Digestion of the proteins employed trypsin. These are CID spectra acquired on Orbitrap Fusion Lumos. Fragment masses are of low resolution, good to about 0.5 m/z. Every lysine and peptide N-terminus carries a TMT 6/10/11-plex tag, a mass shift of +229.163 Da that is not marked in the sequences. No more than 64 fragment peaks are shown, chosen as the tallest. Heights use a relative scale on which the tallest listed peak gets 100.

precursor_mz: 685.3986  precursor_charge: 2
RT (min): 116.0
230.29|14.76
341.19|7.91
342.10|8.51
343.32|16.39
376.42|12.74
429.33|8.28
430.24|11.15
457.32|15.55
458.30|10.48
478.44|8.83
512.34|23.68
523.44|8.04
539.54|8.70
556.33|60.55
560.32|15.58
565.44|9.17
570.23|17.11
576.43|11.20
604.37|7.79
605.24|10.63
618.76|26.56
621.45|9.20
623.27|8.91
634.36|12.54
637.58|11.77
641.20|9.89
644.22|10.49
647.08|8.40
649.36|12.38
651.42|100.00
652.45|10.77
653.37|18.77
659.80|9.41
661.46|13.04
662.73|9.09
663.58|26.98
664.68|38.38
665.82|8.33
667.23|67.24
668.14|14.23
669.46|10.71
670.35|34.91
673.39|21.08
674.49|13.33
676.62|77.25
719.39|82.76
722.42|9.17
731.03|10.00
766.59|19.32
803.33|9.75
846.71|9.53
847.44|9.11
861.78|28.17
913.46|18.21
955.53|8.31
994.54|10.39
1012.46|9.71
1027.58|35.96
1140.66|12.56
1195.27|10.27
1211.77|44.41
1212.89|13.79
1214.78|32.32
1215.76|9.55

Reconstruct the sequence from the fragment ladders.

The precursor at m/z 685.3986, charge 2+, has a neutral mass of 1368.783 Da.

With water plus a proton (19.018) as the starting point, the y ladder from the C-terminus reads:
y1 376.42: +357.40 = K(+229.16)
y2 523.44: +147.02 = F
y3 651.42: +127.98 = Q
y4 766.59: +115.17 = D
y5 913.46: +146.87 = F
y6 1027.58: +114.12 = N
Between the last y ion and the whole peptide (MH+): 342.21 = L/I with the terminal +229.16

Reading the b ions from the N-terminus, with a proton (1.007) as the start:
b1 343.32: +342.31 = L/I with the terminal +229.16
b2 457.32: +114.00 = N
b3 604.37: +147.05 = F
b4 719.39: +115.02 = D
b5 847.44: +128.05 = Q
b6 994.54: +147.10 = F
Last b -> MH+ - H2O (whole peptide): 357.24 = K(+229.16)

Record: peptide LNFDQFK, matched; mass 1368.781 Da, calculated. The mass differences alone cannot distinguish L from I.

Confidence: very strong
Peak labels: 343.32 [b1] | 376.42 [y1] | 429.33 [a2] | 457.32 [b2] | 523.44 [y2] | 576.43 [a3] | 604.37 [b3] | 634.36 [y3-NH3] | 651.42 [y3] | 652.45 [y3+i] | 676.62 [precursor-H2O²⁺] | 719.39 [b4] | 766.59 [y4] | 847.44 [b5] | 913.46 [y5] | 994.54 [b6] | 1027.58 [y6]